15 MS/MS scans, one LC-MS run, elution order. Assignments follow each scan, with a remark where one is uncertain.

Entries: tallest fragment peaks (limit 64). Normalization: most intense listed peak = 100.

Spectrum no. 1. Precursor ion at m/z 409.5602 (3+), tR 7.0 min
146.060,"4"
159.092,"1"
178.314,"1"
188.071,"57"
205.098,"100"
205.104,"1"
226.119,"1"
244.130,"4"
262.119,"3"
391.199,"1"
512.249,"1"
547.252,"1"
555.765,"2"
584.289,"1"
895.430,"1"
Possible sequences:
1. LKGSGSKHLHY - 0.60
2. other - 0.40
Precursor neutral mass: 1225.659 Da
Assignments: none

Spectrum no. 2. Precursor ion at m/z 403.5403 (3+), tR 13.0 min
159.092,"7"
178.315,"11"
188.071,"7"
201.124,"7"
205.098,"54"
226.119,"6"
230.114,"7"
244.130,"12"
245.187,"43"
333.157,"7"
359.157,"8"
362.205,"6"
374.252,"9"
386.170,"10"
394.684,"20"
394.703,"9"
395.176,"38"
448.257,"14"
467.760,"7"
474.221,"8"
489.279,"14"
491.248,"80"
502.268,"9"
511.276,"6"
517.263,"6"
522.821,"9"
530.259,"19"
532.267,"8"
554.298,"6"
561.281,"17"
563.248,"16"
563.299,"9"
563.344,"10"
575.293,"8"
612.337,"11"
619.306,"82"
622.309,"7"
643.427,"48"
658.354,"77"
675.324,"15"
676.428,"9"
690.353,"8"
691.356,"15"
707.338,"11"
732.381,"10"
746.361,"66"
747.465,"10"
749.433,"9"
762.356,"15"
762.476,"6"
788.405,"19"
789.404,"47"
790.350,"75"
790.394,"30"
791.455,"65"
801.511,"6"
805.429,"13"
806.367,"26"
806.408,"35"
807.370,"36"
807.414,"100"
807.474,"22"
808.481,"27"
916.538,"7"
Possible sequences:
1. LPPASEKHGSW - 0.70
2. other - 0.30
Precursor neutral mass: 1207.599 Da
Assignments: immonium W 159.092, y1 205.098, b7^2 362.205, b5-H2O 448.257, c9^2 467.760, c10^2 511.276, c6 612.337

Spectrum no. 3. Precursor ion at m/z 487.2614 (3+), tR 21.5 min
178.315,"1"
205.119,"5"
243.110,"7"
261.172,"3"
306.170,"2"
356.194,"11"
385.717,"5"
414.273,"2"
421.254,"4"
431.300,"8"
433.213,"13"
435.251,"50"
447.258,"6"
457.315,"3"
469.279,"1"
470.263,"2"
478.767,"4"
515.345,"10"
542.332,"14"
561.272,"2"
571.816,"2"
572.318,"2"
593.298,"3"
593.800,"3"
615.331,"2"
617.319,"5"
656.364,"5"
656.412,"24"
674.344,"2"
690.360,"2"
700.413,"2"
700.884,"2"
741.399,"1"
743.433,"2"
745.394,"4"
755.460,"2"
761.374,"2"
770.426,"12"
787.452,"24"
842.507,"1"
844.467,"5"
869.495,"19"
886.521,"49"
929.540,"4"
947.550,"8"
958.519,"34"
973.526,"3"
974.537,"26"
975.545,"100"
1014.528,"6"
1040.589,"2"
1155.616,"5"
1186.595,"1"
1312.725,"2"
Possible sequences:
1. DVSKRPSGVPDRF - 0.99
Precursor neutral mass: 1458.762 Da | Order not fixed by the main ion series: D1-V2, R5-P6, V9-P10
Assignments: z2 306.170, b7^2 385.717, c4 447.258, z10^2 571.816, z10^2 M+1 572.318, z11^2 615.331, z5 617.319, c12^2 656.364, z6 674.344, y6 690.360, c6 700.413, z7 761.374, b7 770.426, c7 787.452, c8 844.467, z9 1014.528, c10 1040.589, c11 1155.616

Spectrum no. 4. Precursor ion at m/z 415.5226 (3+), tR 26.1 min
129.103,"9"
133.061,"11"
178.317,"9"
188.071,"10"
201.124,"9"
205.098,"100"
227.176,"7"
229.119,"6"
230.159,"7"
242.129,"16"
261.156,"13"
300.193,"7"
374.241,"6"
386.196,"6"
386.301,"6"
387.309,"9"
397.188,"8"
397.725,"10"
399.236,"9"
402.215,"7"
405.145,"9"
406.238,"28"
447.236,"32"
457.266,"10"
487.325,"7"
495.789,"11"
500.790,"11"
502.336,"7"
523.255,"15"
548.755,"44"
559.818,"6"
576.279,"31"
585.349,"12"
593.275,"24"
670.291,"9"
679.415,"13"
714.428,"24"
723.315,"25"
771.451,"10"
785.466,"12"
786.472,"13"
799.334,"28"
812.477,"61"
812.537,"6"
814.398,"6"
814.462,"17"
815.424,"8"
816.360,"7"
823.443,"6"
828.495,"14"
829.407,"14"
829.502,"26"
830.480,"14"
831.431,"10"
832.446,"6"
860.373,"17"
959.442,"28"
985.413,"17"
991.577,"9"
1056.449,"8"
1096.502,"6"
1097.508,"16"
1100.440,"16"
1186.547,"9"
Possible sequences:
1. KDWEM(+15.99)HVHF - 0.99
Precursor neutral mass: 1243.546 Da | Order not fixed by the main ion series: none
Assignments: c2 261.156, z3 386.196, y3 402.215, c3 447.236, z4 523.255, c8^2 548.755, c4 576.279, z5 670.291, c5 723.315, z6 799.334, c6 860.373, c7 959.442, z7 985.413, c8 1096.502, z8 1100.440

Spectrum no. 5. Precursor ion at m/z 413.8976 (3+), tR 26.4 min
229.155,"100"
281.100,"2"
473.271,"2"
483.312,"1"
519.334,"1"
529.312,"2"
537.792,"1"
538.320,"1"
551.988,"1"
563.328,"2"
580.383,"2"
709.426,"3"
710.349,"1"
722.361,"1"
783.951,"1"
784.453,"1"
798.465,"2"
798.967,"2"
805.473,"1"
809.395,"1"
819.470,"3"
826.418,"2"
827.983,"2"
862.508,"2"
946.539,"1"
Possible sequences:
1. LM(+15.99)KILTERGY - 0.90
Precursor neutral mass: 1238.671 Da | Order not fixed by the main ion series: L1-I4, L5-E7, R8-G9
Assignments: c4 519.334, c9^2 538.320, z6 722.361, c7 862.508

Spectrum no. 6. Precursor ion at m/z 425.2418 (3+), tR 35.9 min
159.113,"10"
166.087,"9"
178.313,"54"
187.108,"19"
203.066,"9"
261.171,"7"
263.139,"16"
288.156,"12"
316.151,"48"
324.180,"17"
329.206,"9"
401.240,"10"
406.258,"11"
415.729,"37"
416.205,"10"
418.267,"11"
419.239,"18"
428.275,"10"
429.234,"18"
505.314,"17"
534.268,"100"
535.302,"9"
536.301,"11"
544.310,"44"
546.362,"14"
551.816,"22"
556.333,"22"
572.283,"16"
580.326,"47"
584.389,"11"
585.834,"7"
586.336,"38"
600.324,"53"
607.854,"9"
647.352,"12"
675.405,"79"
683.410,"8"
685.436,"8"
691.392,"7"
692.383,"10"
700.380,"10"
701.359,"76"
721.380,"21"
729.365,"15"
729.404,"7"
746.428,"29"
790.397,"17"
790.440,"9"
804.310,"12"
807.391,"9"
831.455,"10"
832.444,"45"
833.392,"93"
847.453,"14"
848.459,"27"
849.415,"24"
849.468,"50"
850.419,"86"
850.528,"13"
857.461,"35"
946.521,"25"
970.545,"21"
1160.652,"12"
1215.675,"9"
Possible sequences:
1. SVTLKEDGVRGL - 0.99
Precursor neutral mass: 1272.704 Da | Order not fixed by the main ion series: D7-G8
Assignments: a2 159.113, b2 187.108, b3 288.156, z3 329.206, b4 401.240, c4 418.267, parent-H2O^3 419.239, z4 428.275, z8^2 429.234, y10-H2O^2 535.302, z10^2 536.301, y10^2 544.310, c5 546.362, c10^2 551.816, c11^2 580.326, z11^2 585.834, z6 600.324, c6 675.405, z7 729.365, c8 847.453, z8 857.461, c9 946.521, z9 970.545

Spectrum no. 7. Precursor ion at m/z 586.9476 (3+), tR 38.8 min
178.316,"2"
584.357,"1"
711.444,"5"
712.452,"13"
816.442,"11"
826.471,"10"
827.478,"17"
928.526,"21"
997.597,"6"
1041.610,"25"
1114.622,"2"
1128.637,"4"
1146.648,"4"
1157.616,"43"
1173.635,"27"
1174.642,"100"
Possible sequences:
1. EHRLEC(+57.02)GANDMKVSL - 0.60
2. other - 0.40
Precursor neutral mass: 1757.821 Da
Assignments: none

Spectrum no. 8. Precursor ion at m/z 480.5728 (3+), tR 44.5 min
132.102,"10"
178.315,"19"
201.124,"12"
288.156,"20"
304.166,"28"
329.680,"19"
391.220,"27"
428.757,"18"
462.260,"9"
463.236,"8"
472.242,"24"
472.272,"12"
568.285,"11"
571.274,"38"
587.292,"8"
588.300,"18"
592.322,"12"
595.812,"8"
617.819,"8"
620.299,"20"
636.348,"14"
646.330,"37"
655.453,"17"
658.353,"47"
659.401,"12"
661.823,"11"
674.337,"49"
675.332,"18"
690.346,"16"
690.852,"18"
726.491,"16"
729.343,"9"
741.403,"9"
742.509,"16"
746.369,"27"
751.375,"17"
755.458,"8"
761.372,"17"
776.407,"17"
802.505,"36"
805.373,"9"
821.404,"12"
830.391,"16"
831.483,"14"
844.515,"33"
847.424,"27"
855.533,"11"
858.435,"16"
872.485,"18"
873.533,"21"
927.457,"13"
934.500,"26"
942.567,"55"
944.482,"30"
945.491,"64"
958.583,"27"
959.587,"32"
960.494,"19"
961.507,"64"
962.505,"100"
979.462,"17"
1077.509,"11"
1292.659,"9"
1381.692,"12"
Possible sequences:
1. TVFDRDNNRVGF - 0.99
Precursor neutral mass: 1438.697 Da | Order not fixed by the main ion series: F3-R5
Assignments: b2 201.124, y3-H2O 304.166, z4 462.260, c9^2 568.285, y5 592.322, c10^2 617.819, y10^2 620.299, c5 636.348, c11^2 646.330, z11^2 661.823, z6 690.346, c6 751.375, z7 805.373, c8 979.462, z9+H 1077.509

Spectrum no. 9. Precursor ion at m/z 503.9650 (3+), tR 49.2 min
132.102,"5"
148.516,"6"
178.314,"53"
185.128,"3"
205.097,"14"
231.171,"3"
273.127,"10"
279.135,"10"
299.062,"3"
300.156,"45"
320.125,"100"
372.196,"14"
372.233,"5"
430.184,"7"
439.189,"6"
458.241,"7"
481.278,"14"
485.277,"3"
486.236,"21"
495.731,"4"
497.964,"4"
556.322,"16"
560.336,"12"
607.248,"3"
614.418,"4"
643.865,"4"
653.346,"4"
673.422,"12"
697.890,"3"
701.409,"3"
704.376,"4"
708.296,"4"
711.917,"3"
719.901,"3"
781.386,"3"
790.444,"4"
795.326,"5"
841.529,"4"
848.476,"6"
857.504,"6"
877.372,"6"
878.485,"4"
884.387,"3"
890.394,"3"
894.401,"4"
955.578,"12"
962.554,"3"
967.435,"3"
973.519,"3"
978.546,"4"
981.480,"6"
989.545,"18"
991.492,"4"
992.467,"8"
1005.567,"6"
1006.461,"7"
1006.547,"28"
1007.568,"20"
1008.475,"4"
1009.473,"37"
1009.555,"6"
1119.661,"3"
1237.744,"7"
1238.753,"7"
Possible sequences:
1. QQKPGQPPKLLIY - 0.90
Precursor neutral mass: 1508.873 Da | Order not fixed by the main ion series: K3-G5, Q6-P8
Assignments: parent-H2O^3 497.964, c5 556.322, c10^2 560.336, c12^2 673.422, c8 878.485, z8 955.578, b9 989.545, c9-H 1005.567, c10 1119.661, z11 1237.744, z11+H 1238.753

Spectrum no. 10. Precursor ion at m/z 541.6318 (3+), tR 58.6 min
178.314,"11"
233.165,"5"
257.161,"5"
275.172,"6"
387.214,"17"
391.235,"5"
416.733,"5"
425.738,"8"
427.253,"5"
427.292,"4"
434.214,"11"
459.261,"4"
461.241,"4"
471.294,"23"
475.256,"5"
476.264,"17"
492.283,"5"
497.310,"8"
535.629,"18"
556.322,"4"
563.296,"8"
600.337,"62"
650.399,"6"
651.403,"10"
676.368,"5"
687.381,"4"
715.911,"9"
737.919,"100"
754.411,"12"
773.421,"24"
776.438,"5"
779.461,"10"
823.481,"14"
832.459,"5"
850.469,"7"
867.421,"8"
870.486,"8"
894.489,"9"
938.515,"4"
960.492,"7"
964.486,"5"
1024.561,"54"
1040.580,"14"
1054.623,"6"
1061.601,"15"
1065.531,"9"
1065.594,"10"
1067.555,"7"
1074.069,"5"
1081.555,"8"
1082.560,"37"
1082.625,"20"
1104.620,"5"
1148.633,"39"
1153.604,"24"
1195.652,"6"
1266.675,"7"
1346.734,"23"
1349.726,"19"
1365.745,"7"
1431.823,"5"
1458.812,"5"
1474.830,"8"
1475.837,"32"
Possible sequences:
1. EKVPEGPIPPSTPKF - 0.99
Precursor neutral mass: 1621.874 Da | Order not fixed by the main ion series: E1-K2, G6-P7
Assignments: c2 275.172, y7^2 387.214, y3 391.235, b8-H2O^2 416.733, b8^2 425.738, c4 471.294, y4-NH3 475.256, z4 476.264, y4 492.283, parent-H2O^3 535.629, z5 563.296, c5 600.337, y6 676.368, c14^2 737.919, c7 754.411, y7 773.421, b8-H2O 832.459, b8 850.469, z8 870.486, z10 1024.561, y10 1040.580, c10 1061.601, c11 1148.633, z11 1153.604, y12 1266.675, c13 1346.734, z13 1349.726, y13 1365.745, c14 1474.830, y14-H2O 1475.837

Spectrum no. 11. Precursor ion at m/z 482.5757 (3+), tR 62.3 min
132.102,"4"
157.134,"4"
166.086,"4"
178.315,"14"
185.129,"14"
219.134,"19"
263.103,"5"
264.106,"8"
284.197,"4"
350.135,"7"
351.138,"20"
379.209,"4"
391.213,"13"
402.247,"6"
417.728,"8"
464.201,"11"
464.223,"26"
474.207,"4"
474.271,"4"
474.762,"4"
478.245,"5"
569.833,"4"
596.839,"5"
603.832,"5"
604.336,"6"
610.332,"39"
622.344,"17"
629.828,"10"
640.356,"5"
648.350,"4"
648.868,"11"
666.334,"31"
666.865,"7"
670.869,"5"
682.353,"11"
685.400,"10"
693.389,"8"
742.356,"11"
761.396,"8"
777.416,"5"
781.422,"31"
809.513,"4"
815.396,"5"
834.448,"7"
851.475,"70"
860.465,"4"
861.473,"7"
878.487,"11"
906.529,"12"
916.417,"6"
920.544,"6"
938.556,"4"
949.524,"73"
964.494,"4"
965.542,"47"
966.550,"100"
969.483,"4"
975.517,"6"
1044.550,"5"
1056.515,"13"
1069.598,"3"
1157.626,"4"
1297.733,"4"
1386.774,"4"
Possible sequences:
1. NMKSGIGRNWPW - 0.90
Precursor neutral mass: 1444.705 Da | Order not fixed by the main ion series: M2-K3, G5-I6, W10-P11
Assignments: c3 391.213, c4 478.245, c11^2 629.828, c6 648.350, y11^2 666.334, z5 742.356, y6 815.396, c8-H 860.465, c8 861.473, z8 969.483, c9 975.517, z9 1056.515
Likely interfering peptide: AIVDGHLQL (2+), giving y1 132.102, b2 185.129, b3 284.197, y6 682.353, y7 781.422, b8 834.448

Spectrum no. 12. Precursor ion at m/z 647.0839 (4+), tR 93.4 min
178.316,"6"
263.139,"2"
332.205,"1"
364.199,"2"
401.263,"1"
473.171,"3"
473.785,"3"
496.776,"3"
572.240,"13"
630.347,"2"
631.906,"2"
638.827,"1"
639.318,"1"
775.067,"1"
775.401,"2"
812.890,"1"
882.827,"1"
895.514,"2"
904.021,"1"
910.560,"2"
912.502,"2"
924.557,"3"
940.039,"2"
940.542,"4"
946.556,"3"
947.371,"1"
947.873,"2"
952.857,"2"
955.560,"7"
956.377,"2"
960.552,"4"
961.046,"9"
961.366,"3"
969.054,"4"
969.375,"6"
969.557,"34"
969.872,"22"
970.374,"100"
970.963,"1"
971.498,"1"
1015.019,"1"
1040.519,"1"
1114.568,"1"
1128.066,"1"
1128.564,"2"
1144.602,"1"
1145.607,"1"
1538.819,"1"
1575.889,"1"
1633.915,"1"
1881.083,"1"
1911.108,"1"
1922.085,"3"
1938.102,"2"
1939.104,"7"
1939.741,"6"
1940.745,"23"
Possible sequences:
1. RGTEPEPRDGIEPGHIPGTVNIPF - 0.60
2. other - 0.40
Precursor neutral mass: 2584.306 Da
Assignments: y2 263.139, c3 332.205, b22^3 775.067, b22^3 M+1 775.401, z19^2 1015.019, z21^2 1128.066, z21^2 M+1 1128.564

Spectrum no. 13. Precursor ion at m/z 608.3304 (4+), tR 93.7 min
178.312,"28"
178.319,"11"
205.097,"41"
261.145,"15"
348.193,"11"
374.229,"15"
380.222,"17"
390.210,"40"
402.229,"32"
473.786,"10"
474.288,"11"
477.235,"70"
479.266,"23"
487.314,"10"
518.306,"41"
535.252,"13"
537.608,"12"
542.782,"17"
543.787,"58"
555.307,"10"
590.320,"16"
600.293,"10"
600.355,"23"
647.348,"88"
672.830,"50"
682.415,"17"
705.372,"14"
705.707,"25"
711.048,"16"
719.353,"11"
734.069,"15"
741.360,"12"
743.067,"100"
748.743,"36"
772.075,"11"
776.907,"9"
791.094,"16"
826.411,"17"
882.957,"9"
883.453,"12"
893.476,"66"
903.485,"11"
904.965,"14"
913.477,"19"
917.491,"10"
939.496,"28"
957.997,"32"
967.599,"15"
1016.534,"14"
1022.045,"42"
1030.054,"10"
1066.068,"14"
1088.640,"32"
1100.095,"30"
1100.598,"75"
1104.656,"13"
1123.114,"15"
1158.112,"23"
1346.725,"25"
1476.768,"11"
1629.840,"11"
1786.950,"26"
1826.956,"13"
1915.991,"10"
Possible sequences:
1. TNRKERGPEEEHLGILGPVIW - 0.99
Precursor neutral mass: 2429.292 Da | Order not fixed by the main ion series: T1-N2, G7-E9, L13-L16, G17-I20
Assignments: y1 205.097, z5 555.307, z16^2 893.476, z17^2 957.997, y9 967.599, z18^2 1022.045, y18^2 1030.054, z10 1088.640, z19^2 1100.095, z19^2 M+1 1100.598, y10 1104.656, z12 1346.725, z13+H 1476.768, z15 1629.840, z16+H 1786.950, z17+H 1915.991

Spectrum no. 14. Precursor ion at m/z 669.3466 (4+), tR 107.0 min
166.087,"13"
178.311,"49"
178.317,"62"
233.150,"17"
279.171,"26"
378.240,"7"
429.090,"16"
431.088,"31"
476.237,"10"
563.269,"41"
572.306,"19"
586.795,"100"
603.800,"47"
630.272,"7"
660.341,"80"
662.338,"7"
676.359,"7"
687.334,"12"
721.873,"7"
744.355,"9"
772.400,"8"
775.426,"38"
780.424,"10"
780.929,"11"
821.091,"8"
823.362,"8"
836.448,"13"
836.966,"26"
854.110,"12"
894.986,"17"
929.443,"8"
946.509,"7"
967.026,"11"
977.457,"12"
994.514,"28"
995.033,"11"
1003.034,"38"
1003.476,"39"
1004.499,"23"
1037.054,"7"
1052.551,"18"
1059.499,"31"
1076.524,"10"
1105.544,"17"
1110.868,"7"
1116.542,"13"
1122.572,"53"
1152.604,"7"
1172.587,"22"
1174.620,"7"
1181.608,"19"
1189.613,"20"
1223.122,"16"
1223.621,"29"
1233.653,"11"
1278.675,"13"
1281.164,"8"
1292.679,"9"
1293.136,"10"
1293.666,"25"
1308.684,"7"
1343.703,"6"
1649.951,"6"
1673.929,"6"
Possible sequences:
1. TINPEDGFIKTTKPLDREETAWL - 0.90
Precursor neutral mass: 2673.357 Da | Order not fixed by the main ion series: T1-E5, F8-I9, T12-P14, D16-E18, E19-W22
Assignments: c5 572.306, c6 687.334, z12^2 721.873, c7 744.355, z13^2 772.400, c14^2 780.424, c14^2 M+1 780.929, z14^2 836.448, c15^2 836.966, c22^3 854.110, z17^2 995.033, y17^2 1003.034, z8 1003.476, c9 1004.499, c18^2 1037.054, z18^2 1052.551, z9 1116.542, c11 1233.653

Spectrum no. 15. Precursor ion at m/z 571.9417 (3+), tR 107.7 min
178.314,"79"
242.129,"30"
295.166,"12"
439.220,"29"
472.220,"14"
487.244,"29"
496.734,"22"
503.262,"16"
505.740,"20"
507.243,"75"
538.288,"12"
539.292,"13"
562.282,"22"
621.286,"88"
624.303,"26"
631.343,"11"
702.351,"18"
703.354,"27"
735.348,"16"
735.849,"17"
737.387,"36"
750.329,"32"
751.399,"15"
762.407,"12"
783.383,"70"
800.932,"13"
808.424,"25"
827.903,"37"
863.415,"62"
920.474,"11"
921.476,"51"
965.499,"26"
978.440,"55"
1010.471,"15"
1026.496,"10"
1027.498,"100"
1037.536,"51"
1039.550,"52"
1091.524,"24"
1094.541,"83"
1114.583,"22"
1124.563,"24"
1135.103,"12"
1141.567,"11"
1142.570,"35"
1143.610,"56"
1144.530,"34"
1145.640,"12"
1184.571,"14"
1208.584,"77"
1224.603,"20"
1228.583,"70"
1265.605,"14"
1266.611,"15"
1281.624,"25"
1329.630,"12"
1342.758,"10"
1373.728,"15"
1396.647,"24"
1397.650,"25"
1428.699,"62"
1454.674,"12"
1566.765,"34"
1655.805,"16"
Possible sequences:
1. LMGMGNEIDLHTVHF - 0.99
Precursor neutral mass: 1712.803 Da | Order not fixed by the main ion series: L1-M2
Assignments: z4 487.244, y4 503.262, c5 507.243, c6 621.286, z5 624.303, y13^2 735.348, y13^2 M+1 735.849, z6 737.387, c7 750.329, c14^2 783.383, c8 863.415, z8 965.499, c9 978.440, c10 1091.524, z9 1094.541, z10 1208.584, y10 1224.603, c11 1228.583, z11 1265.605, z11+H 1266.611, y11 1281.624, c12 1329.630, z12 1396.647, z12+H 1397.650, c13 1428.699, z13+H 1454.674

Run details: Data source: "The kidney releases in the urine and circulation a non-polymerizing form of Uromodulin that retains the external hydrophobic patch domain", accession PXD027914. The material is from Homo sapiens. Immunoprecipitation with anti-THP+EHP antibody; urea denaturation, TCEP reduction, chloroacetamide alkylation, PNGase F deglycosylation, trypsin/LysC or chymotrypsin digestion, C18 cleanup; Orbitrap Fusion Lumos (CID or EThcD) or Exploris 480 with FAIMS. The sample: method: Orbitrap Fusion Lumos, chymotrypsin digest, EThcD. Enzyme used for proteolysis: chymotrypsin. Precursors were fragmented using EThcD.